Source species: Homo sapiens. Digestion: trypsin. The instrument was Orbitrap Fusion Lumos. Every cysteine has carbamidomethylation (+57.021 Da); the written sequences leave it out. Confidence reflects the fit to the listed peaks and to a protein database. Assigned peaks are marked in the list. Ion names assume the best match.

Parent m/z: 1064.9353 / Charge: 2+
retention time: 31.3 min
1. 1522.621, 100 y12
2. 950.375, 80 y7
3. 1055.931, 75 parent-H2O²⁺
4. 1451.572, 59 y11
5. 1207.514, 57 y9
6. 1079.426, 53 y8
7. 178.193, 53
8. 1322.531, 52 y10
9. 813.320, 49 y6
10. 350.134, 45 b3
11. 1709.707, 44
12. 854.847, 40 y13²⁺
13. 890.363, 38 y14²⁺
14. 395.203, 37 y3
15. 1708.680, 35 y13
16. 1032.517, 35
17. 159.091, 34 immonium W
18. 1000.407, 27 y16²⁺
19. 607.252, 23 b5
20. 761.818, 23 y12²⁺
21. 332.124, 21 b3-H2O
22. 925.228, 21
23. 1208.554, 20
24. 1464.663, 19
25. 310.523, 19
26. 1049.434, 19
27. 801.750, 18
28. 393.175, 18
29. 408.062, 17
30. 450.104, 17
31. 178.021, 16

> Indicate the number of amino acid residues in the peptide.
Residue count: 17.

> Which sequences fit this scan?
EGYAWAEDKEHCEEYGR, 99%

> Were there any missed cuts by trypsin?
Yes, 1; the enzyme did not cut after K9.

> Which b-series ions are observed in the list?
b3 and b5.

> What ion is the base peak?
mz=1522.621; ion=y12; description=the last 12 residues (AEDKEHCEEYGR), charge 1+

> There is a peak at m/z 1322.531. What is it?
Assignment for m/z 1322.531: y10, i.e. the last 10 residues (DKEHCEEYGR), charge 1+.